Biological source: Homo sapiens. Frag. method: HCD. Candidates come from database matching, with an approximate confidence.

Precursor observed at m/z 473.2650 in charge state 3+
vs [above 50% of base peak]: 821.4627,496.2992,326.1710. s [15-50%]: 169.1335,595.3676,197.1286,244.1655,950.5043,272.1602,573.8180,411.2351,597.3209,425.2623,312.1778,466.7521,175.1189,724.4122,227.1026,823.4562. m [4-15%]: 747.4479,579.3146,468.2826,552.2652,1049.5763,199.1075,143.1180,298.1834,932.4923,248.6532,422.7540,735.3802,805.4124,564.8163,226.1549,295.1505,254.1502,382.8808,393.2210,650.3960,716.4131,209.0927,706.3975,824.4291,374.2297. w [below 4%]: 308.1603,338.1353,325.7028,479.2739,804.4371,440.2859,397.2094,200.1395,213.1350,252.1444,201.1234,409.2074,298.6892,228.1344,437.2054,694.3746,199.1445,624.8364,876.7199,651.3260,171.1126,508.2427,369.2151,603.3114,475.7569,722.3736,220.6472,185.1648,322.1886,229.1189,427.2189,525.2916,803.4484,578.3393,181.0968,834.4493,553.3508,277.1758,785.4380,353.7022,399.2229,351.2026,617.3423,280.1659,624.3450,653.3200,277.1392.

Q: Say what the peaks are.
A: 175.1189 [y1 +R]; 312.1778 [y2 +H]; 425.2623 [y3 +I]; 213.1350 [y3(2+)]; 496.2992 [y4 +A]; 248.6532 [y4(2+)]; 595.3676 [y5 +V]; 298.1834 [y5(2+)]; 724.4122 [y6 +E]; 821.4627 [y7 +P]; 411.2351 [y7(2+)]; 950.5043 [y8 +E]; 475.7569 [y8(2+)]; 1049.5763 [y9 +V]; 525.2916 [y9(2+)]; 573.8180 [y10(2+) +P]; 382.8808 [y10(3+)]; 624.3450 [y11(2+) +T]; 171.1126 [b1 +[Acetyl]-K]; 272.1602 [b2 +T]; 369.2151 [b3 +P]; 468.2826 [b4 +V]; 597.3209 [b5 +E]; 694.3746 [b6 +P]; 295.1505 [y2-NH3]; 479.2739 [y4-NH3]; 578.3393 [y5-NH3]; 706.3975 [y6-H2O]; 353.7022 [y6-H2O(2+)]; 803.4484 [y7-H2O]; 804.4371 [y7-NH3]; 932.4923 [y8-H2O]; 466.7521 [y8-H2O(2+)]; 564.8163 [y10-H2O(2+)]; 254.1502 [b2-H2O]; 351.2026 [b3-H2O]; 579.3146 [b5-H2O]; 805.4124 [b7-H2O]; 143.1180 [a1]; 244.1655 [a2]; 440.2859 [a4]; 169.1335 [internal-PV-CO]; 181.0968 [internal-TP-H2O]; 197.1286 [internal-PV]; 199.1075 [internal-TP]; 201.1234 [internal-VE-CO]; 209.0927 [internal-EP-H2O]; 227.1026 [internal-EP]; 229.1189 [internal-VE]; 308.1603 [internal-PVE-H2O]; 322.1886 [internal-AIH]; 326.1710 [internal-PVE]; 397.2094 [internal-PEVA]; 427.2189 [internal-TPVE]; 552.2652 [internal-PVEPE]

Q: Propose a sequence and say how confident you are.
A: [Acetyl]-KTPVEPEVAIHR
Chance of being right: 0.99
Next best: none close